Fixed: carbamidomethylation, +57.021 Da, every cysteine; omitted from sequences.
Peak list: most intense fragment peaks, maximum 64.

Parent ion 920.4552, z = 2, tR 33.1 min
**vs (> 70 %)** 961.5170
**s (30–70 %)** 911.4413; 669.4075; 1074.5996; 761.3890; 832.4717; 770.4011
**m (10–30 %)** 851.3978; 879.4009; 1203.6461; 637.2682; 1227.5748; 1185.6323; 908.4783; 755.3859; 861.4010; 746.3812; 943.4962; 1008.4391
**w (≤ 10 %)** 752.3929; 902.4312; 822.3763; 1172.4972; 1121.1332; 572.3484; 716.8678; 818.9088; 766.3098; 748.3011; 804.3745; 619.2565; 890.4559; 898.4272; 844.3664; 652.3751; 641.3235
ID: no reliable match

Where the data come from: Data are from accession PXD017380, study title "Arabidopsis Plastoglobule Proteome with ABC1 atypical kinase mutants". Material from Arabidopsis thaliana was analysed. The sample: strain: Col-0; time: 2.5 weeks growth; medium: soil, 16 hour photoperiod. Peptides were produced with trypsin as the protease. Instrument = Q Exactive.